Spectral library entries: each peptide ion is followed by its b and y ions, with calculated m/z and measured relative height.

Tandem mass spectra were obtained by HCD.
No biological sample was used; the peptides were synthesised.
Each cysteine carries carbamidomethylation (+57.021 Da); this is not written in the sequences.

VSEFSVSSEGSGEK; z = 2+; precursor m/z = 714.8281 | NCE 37
(147.113,10) <y_1>
(187.108,32) <b_2>
(316.150,15) <b_3>
(333.177,24) <y_3>
(420.209,24) <y_4>
(477.230,56) <y_5>
(606.273,24) <y_6>
(693.305,38) <y_7>
(780.337,100) <y_8>
(879.405,32) <y_9>
(966.437,78) <y_10>
(1113.506,34) <y_11>
(1242.548,11) <y_12>
(1329.580,7) <y_13>

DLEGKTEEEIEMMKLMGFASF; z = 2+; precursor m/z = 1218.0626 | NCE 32
(166.086,19) <y_1>
(229.118,100) <b_2>
(253.118,31) <y_2>
(324.155,18) <y_3>
(358.161,56) <b_3>
(415.182,37) <b_4>
(528.245,17) <y_5>
(543.277,40) <b_5>
(637.293,13) <b_11++>
(644.325,67) <b_6>
(659.286,23) <y_6>
(772.370,12) <y_7>
(773.368,43) <b_7>
(888.923,28) <b_15++>
(900.465,69) <y_8>
(902.410,46) <b_8>
(954.444,20) <b_16++>
(1039.486,38) <y_18++>
(1056.489,14) <b_18++>
(1092.007,18) <b_19++>
(1135.523,15) <b_20++>
(1144.537,61) <b_10>
(1160.549,18) <y_20++>
(1162.546,37) <y_10>
(1273.579,41) <b_11>
(1291.588,24) <y_11>
(1404.672,28) <y_12>
(1535.660,15) <b_13>

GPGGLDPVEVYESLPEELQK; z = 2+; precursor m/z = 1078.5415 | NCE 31
(147.113,16) <y_1>
(212.103,13) <b_3>
(275.171,13) <y_2>
(382.208,7) <b_5>
(388.255,10) <y_3>
(497.235,44) <b_6>
(517.298,11) <y_4>
(693.357,17) <b_8>
(743.393,100) <y_6>
(822.399,23) <b_9>
(830.427,8) <y_14++>
(943.509,21) <y_8>
(1072.552,19) <y_9>
(1235.615,41) <y_10>
(1334.684,23) <y_11>
(1413.690,8) <b_14>
(1463.726,17) <y_12>
(1659.848,38) <y_14>

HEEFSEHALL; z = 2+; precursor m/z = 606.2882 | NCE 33
(132.102,2) <y_1>
(245.186,3) <y_2>
(267.109,17) <b_2>
(396.151,4) <b_3>
(448.680,100) <b_7++>
(453.282,4) <y_4>
(484.199,41) <b_8++>
(540.741,6) <b_9++>
(543.220,5) <b_4>
(630.252,7) <b_5>
(759.294,49) <b_6>
(896.353,3) <b_7>
(945.468,2) <y_8>
(967.390,3) <b_8>
(1074.510,3) <y_9>

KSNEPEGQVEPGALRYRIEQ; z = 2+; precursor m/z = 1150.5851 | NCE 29
(459.220,12) <b_4>
(601.836,4) <y_10++>
(685.315,20) <b_6>
(708.367,6) <y_5>
(808.431,38) <y_14++>
(870.395,6) <b_8>
(921.479,100) <y_16++>
(956.487,12) <b_17++>
(969.464,10) <b_9>
(1013.029,5) <b_18++>
(1043.022,10) <y_18++>
(1048.590,4) <y_8>
(1077.551,56) <b_19++>
(1086.538,57) <y_19++>
(1098.506,49) <b_10>
(1202.664,44) <y_10>

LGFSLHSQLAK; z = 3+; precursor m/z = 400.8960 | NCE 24
(147.113,9) <y_1>
(171.113,9) <b_2>
(218.150,7) <y_2>
(318.181,1) <b_3>
(328.182,1) <b_6++>
(331.234,2) <y_3>
(342.195,11) <y_6++>
(398.737,7) <y_7++>
(405.213,1) <b_4>
(435.727,1) <b_8++>
(442.253,22) <y_8++>
(459.293,1) <y_4>
(492.269,1) <b_9++>
(515.788,27) <y_9++>
(527.788,1) <b_10++>
(544.298,100) <y_10++>
(546.325,14) <y_5>
(655.356,1) <b_6>
(683.383,12) <y_6>
(742.388,1) <b_7>
(796.468,3) <y_7>
(870.447,3) <b_8>
(883.500,5) <y_8>
(983.531,1) <b_9>

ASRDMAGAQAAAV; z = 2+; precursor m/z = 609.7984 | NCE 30
(118.086,10) <y_1>
(189.123,27) <y_2>
(260.160,3) <y_3>
(331.198,3) <y_4>
(345.155,4) <b_7++>
(380.674,9) <b_8++>
(444.703,78) <b_9++>
(480.222,100) <b_10++>
(515.740,28) <b_11++>
(632.282,12) <b_6>
(689.304,8) <b_7>
(760.341,19) <b_8>
(888.399,25) <b_9>
(959.436,22) <b_10>
(1030.474,25) <b_11>
(1101.511,7) <b_12>

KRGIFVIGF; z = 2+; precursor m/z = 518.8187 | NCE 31
(166.086,46) <y_1>
(223.108,56) <y_2>
(301.692,4) <b_5++>
(336.192,9) <y_3>
(351.227,20) <b_6++>
(407.769,10) <b_7++>
(436.279,4) <b_8++>
(455.309,7) <b_4>
(602.377,21) <b_5>
(701.446,100) <b_6>
(814.530,50) <b_7>
(871.551,18) <b_8>

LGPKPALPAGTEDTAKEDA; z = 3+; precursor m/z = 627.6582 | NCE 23
(171.113,2) <b_2>
(205.082,13) <y_2>
(268.166,1) <b_3>
(317.656,1) <y_6++>
(334.124,4) <y_3>
(339.221,5) <b_7++>
(375.169,1) <y_7++>
(387.747,28) <b_8++>
(396.261,2) <b_4>
(423.266,20) <b_9++>
(439.691,4) <y_8++>
(451.777,19) <b_10++>
(462.219,12) <y_4>
(490.214,13) <y_9++>
(502.300,21) <b_11++>
(518.725,10) <y_10++>
(533.257,14) <y_5>
(564.350,13) <b_6>
(566.822,12) <b_12++>
(602.770,73) <y_12++>
(624.335,12) <b_13++>
(634.304,17) <y_6>
(659.312,1) <y_13++>
(674.859,10) <b_14++>
(677.434,100) <b_7>
(710.378,4) <b_15++>
(743.357,1) <y_15++>
(749.331,40) <y_7>
(774.425,6) <b_16++>
(838.946,17) <b_17++>
(845.524,22) <b_9>
(855.931,1) <y_17++>
(878.374,20) <y_8>
(884.442,1) <y_18++>
(896.460,23) <b_18++>
(902.546,12) <b_10>
(979.421,7) <y_9>
(1003.594,4) <b_11>
(1036.443,14) <y_10>
(1107.480,5) <y_11>
(1132.636,1) <b_12>
(1204.533,2) <y_12>

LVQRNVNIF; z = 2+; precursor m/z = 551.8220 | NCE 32
(166.086,20) <y_1>
(213.160,14) <b_2>
(279.170,10) <y_2>
(306.185,2) <b_5++>
(341.218,1) <b_3>
(355.719,5) <b_6++>
(381.716,2) <y_6++>
(393.213,1) <y_3>
(412.741,14) <b_7++>
(469.283,5) <b_8++>
(497.319,3) <b_4>
(611.362,10) <b_5>
(710.431,22) <b_6>
(762.426,4) <y_6>
(824.474,100) <b_7>
(890.484,21) <y_7>
(937.558,10) <b_8>
(989.553,3) <y_8>